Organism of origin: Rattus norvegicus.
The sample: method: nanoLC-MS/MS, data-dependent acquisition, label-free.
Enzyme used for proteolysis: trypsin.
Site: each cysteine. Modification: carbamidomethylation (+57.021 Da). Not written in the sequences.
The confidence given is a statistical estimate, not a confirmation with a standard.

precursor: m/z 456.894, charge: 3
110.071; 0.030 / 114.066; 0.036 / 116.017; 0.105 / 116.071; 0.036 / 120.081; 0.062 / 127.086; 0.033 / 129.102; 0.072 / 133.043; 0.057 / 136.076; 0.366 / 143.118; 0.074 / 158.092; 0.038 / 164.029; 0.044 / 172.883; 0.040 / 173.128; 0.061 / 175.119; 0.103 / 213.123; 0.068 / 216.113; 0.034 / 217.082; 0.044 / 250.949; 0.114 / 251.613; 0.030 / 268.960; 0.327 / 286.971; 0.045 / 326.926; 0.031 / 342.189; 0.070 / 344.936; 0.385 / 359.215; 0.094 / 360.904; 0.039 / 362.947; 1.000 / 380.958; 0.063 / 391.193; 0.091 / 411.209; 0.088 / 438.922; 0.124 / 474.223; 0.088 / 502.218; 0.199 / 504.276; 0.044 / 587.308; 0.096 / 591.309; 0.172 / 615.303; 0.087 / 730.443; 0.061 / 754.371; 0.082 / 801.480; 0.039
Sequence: RGQCLYSLSER
Match probability: 0.99
Modified residues: only the fixed ones | Formula: C56H93N19O19S | Calculated mass: 1367.6616 Da | Backbone bonds with an ion: 7 of 10 | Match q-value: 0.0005 | From protein: Pro-epidermal growth factor (Egf, P07522)
Annotated peaks:
  133.043 immonium C(cam)
  136.076 immonium Y
  158.092 y1-NH3
  175.119 y1
  251.613 b4²⁺
  342.189 b3
  391.193 y3
  474.223 a4
  502.218 b4
  504.276 y4
  587.308 a5
  591.309 y5
  615.303 b5
  754.371 y6